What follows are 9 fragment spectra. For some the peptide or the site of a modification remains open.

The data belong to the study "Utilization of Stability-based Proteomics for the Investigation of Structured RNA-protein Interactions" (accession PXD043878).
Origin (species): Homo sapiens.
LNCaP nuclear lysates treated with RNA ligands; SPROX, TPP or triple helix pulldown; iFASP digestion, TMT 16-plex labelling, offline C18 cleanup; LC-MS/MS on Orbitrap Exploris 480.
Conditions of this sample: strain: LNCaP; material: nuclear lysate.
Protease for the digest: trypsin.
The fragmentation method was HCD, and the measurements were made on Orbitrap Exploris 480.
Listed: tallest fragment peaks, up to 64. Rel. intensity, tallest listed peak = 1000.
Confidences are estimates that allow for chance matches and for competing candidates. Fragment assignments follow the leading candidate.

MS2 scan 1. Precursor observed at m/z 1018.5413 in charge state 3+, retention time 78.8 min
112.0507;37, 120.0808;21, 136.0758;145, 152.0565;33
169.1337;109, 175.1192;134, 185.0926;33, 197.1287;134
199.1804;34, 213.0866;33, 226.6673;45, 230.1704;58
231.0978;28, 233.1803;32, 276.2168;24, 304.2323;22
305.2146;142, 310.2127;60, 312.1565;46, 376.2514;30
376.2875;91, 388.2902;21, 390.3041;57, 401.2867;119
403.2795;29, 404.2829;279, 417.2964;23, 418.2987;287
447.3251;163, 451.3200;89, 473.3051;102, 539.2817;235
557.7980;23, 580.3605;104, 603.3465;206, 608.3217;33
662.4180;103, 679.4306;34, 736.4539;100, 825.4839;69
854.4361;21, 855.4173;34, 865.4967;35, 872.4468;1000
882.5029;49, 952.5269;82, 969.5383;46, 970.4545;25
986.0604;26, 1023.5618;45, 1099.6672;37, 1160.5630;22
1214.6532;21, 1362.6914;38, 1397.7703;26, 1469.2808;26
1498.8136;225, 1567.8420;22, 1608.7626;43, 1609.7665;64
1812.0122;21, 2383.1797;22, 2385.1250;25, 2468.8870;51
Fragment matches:
m/z 451.3200: y1
m/z 580.3605: y2
m/z 679.4306: y3
m/z 736.4539: y4
m/z 865.4967: y5
m/z 952.5269: y6
m/z 1023.5618: y7
m/z 418.2987: b1
m/z 662.4180: b3
m/z 825.4839: b4
m/z 882.5029: b5
m/z 969.5383: b6
m/z 1362.6914: b9
m/z 1608.7626: b11
m/z 390.3041: a1
m/z 310.2127: internal PVI
m/z 312.1565: internal DPV
m/z 120.0808: immonium F
m/z 136.0758: immonium Y
m/z 305.2146: whole tag
m/z 1609.7665: b11 13C
Matches:
* [TMTpro]-IPFYGSYTEMDPVIIASEGVEK[TMTpro] (prob. 99%)
Molecular formula: C128[13C]14H219N25[15N]4O42S

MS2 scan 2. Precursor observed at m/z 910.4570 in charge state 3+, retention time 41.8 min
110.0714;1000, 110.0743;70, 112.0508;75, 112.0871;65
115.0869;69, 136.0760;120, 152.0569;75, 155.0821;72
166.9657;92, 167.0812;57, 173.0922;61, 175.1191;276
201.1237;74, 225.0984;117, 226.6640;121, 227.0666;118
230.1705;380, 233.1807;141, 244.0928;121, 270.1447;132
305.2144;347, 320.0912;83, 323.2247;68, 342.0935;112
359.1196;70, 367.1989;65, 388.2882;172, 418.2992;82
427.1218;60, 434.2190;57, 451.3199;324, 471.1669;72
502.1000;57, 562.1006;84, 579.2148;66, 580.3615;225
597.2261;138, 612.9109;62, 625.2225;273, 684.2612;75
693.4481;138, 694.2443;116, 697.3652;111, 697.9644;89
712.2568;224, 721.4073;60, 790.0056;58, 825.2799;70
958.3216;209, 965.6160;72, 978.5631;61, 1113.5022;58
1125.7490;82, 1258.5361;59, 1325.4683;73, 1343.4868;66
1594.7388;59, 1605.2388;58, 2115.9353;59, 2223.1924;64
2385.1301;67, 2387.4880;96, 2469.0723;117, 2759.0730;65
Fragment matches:
m/z 451.3199: y1
m/z 580.3615: y2
m/z 693.4481: y3
m/z 1125.7490: y4
m/z 612.9109: y5^2+
m/z 697.9644: y7^2+
m/z 625.2225: b5
m/z 712.2568: b6
m/z 958.3216: b8
m/z 227.0666: b2-H2O
m/z 694.2443: b6-H2O
m/z 825.2799: b7-H2O
m/z 597.2261: a5
m/z 684.2612: a6
m/z 359.1196: internal DQD
m/z 471.1669: internal DHSM
m/z 110.0714: immonium H
m/z 305.2144: whole tag
Matches:
* [Acetyl]-SDQDHSMDEM[Oxidation]TAVVK[TMTpro]IEK[TMTpro] (prob. 98%)
Molecular formula: C102[13C]14H191N25[15N]4O41S2

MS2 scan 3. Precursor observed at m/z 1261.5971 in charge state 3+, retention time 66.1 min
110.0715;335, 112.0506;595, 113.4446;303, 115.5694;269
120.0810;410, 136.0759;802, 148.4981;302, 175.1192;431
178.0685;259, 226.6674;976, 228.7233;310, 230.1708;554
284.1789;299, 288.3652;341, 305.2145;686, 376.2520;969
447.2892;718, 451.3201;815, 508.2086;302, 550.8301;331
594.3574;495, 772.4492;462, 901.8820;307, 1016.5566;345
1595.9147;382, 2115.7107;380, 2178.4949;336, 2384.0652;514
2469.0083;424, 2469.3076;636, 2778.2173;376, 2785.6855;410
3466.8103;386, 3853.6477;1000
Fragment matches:
m/z 451.3201: y1
m/z 772.4492: y4
m/z 2384.0652: y18
m/z 376.2520: b1
m/z 447.2892: b2
m/z 594.3574: b3
m/z 120.0810: immonium F
m/z 136.0759: immonium Y
m/z 305.2145: whole tag
Matches:
* [TMTpro]-AAFFVTLDETEEGYRSEDPDTSMDSYAK[TMTpro] (prob. 60%)
* another sequence or form (prob. 40%)

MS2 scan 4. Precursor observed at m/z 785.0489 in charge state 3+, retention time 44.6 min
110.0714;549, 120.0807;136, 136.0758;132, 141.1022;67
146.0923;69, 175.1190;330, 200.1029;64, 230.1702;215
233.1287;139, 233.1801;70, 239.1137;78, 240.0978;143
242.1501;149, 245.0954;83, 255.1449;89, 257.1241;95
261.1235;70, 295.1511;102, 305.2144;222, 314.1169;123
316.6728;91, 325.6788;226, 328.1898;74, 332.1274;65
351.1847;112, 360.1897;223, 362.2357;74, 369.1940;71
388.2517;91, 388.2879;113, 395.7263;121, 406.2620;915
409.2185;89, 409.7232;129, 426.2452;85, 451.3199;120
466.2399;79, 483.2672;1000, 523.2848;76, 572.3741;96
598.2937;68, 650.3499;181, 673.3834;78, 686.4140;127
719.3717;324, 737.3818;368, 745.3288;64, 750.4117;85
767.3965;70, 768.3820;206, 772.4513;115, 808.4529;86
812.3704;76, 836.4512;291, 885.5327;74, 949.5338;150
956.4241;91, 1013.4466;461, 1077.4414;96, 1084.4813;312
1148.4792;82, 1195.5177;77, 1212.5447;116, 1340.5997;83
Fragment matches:
m/z 175.1190: y1
m/z 426.2452: y4
m/z 483.2672: y5
m/z 598.2937: y6
m/z 745.3288: y7
m/z 1077.4414: y11
m/z 1148.4792: y12
m/z 406.2620: b1
m/z 650.3499: b3
m/z 737.3818: b4
m/z 836.4512: b5
m/z 949.5338: b6
m/z 255.1449: y2-NH3
m/z 409.2185: y4-NH3
m/z 466.2399: y5-NH3
m/z 812.3704: y8-CH4SO
m/z 956.4241: y10-CH4SO
m/z 1013.4466: y11-CH4SO
m/z 1084.4813: y12-CH4SO
m/z 1212.5447: y13-CH4SO
m/z 1340.5997: y14-CH4SO
m/z 673.3834: b4-CH4SO
m/z 719.3717: b4-H2O
m/z 772.4513: b5-CH4SO
m/z 885.5327: b6-CH4SO
m/z 808.4529: a5
m/z 200.1029: internal QA
m/z 242.1501: internal LQ
m/z 245.0954: internal PM[Oxidation]
m/z 257.1241: internal QQ
m/z 314.1169: internal PM[Oxidation]S-H2O
m/z 332.1274: internal PM[Oxidation]S
m/z 305.2144: whole tag
Matches:
* [TMTpro]-TPM[Oxidation]SVLQQAGGSMM[Oxidation]DGPGPR (prob. 90%)
* [TMTpro]-TPM[Oxidation]SVLQQAGGSM[Oxidation]MDGPGPR (prob. 10%)
Molecular formula: C90[13C]7H162N26[15N]2O33S3

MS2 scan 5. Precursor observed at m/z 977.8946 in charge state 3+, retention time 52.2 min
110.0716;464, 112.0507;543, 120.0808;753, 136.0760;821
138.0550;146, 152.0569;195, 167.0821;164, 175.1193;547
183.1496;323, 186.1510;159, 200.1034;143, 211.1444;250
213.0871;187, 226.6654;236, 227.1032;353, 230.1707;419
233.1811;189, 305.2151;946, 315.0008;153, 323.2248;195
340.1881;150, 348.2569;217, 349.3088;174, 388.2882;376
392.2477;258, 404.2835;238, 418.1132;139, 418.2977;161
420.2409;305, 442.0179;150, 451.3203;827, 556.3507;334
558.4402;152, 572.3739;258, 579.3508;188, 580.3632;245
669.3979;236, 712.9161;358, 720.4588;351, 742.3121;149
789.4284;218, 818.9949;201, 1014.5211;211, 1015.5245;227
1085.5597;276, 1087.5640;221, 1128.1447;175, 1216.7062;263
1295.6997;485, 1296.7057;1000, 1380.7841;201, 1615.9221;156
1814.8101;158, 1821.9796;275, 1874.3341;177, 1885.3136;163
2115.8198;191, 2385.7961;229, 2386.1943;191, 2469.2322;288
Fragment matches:
m/z 175.1193: y1
m/z 1014.5211: y9
m/z 1085.5597: y10
m/z 1295.6997: y12
m/z 392.2477: b1
m/z 556.3507: b5^2+
m/z 669.3979: b7^2+
m/z 712.9161: b8^2+
m/z 818.9949: b10^2+
m/z 789.4284: y15-NH3^2+
m/z 305.2151: whole tag
m/z 1015.5245: y9 13C
Matches:
* [TMTpro]-SSVK[TMTpro]TPESIVPIAPELQPSTSR (prob. 90%)
Molecular formula: C117[13C]14H221N29[15N]4O41

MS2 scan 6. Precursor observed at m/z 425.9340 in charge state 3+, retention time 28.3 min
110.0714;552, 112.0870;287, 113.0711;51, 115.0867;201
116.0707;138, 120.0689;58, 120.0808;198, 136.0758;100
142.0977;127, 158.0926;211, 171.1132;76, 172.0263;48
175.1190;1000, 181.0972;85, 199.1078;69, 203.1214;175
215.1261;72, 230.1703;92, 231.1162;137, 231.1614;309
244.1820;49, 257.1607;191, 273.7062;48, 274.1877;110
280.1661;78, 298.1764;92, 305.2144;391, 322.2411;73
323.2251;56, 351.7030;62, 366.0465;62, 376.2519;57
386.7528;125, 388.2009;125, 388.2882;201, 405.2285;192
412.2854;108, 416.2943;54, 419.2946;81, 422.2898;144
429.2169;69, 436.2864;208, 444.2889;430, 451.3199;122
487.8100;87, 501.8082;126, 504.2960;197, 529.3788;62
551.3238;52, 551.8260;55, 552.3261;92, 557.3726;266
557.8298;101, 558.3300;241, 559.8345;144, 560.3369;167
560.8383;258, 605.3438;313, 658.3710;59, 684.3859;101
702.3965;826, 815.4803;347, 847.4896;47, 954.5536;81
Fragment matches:
m/z 175.1190: y1
m/z 274.1877: y2
m/z 405.2285: y3
m/z 504.2960: y4
m/z 605.3438: y5
m/z 702.3965: y6
m/z 351.7030: y6^2+
m/z 815.4803: y7
m/z 231.1614: b1^2+
m/z 386.7528: b4^2+
m/z 436.2864: b5^2+
m/z 501.8082: b6^2+
m/z 158.0926: y1-NH3
m/z 257.1607: y2-NH3
m/z 388.2009: y3-NH3
m/z 684.3859: y6-H2O
m/z 557.3726: b2-NH3
m/z 171.1132: internal PT-CO
m/z 181.0972: internal PT-H2O
m/z 199.1078: internal PT
m/z 203.1214: internal VM-CO
m/z 231.1162: internal VM
m/z 280.1661: internal PTV-H2O
m/z 298.1764: internal PTV
m/z 429.2169: internal PTVM
m/z 112.0870: immonium R-NH3
m/z 305.2144: whole tag
Matches:
* [TMTpro]-RLPTVMVR (prob. 99%)
Molecular formula: C50[13C]7H103N15[15N]2O13S

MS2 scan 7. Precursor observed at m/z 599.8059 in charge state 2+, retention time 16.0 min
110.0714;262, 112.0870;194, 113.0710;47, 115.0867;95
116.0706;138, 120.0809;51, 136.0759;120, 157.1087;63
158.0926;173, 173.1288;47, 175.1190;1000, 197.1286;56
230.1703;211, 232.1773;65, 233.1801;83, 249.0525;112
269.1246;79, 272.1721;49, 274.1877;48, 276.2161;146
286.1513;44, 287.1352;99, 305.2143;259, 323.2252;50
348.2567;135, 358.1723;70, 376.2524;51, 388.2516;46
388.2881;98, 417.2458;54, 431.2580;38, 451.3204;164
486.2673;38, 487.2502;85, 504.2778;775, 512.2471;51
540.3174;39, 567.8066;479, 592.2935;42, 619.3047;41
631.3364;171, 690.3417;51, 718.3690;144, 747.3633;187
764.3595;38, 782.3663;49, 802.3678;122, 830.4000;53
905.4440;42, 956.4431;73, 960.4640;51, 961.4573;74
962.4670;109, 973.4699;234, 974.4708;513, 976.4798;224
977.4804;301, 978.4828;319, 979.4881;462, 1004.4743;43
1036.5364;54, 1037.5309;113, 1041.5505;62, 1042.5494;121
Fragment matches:
m/z 175.1190: y1
m/z 417.2458: y3
m/z 504.2778: y4
m/z 690.3417: y6
m/z 782.3663: b5
m/z 157.1087: y1-H2O
m/z 158.0926: y1-NH3
m/z 286.1513: y2-H2O
m/z 287.1352: y2-NH3
m/z 486.2673: y4-H2O
m/z 487.2502: y4-NH3
m/z 631.3364: b4-CH4SO
m/z 718.3690: b5-CH4SO
m/z 764.3595: b5-H2O
m/z 567.8066: parent-CH4SO^2+
m/z 112.0870: immonium R-NH3
m/z 305.2143: whole tag
Matches:
* [TMTpro]-GM[Oxidation]EGSLER (prob. 98%)
Molecular formula: C42[13C]7H84N12[15N]2O18S

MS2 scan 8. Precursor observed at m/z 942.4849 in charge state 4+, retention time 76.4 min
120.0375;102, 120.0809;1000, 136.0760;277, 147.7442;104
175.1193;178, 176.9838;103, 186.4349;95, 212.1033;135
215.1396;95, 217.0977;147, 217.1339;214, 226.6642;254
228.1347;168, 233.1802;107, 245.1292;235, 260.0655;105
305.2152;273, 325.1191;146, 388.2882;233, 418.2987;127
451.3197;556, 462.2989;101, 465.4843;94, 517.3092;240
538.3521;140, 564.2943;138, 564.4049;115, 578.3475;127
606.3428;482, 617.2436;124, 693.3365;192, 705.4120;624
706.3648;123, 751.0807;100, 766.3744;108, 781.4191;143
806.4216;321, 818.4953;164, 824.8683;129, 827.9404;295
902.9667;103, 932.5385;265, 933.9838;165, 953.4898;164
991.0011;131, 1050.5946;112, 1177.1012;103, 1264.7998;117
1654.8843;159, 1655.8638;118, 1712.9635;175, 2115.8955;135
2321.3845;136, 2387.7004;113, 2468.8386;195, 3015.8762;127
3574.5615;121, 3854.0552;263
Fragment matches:
m/z 175.1193: y1
m/z 517.3092: y4
m/z 1654.8843: y11
m/z 827.9404: y11^2+
m/z 933.9838: y13^2+
m/z 991.0011: y14^2+
m/z 606.3428: b3
m/z 705.4120: b4
m/z 818.4953: b5
m/z 932.5385: b6
m/z 578.3475: a3
m/z 120.0809: immonium F
m/z 136.0760: immonium Y
m/z 305.2152: whole tag
Matches:
* [TMTpro]-DSVVLNFNPFMAFNPDPK[TMTpro]SEYNDQLTR (prob. 90%)
Molecular formula: C157[13C]14H258N38[15N]4O51S

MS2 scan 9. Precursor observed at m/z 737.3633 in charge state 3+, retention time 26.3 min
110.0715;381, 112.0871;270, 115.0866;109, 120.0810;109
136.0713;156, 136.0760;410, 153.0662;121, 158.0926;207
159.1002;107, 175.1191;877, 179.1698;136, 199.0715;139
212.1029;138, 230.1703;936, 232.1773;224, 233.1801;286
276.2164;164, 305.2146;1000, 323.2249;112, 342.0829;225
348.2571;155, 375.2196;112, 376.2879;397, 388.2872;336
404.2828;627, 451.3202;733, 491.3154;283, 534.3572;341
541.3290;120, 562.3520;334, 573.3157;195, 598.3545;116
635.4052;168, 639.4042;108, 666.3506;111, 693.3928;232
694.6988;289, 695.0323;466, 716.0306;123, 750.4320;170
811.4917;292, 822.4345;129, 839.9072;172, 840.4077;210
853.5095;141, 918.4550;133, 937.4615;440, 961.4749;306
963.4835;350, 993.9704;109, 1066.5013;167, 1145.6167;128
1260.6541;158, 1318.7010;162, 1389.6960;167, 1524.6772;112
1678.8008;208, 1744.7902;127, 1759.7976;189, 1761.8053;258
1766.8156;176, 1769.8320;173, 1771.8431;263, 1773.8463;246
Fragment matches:
m/z 175.1191: y1
m/z 404.2828: b1
m/z 491.3154: b2
m/z 562.3520: b3
m/z 693.3928: b4
m/z 822.4345: b5
m/z 937.4615: b6
m/z 1066.5013: b7
m/z 158.0926: y1-NH3
m/z 376.2879: a1
m/z 534.3572: a3
m/z 716.0306: parent-CH4SO^3+
m/z 112.0871: immonium R-NH3
m/z 305.2146: whole tag
Matches:
* [TMTpro]-VSAMEDEM[Oxidation]NEM[Oxidation]K[TMTpro]R (prob. 99%)
Molecular formula: C77[13C]14H154N20[15N]4O32S3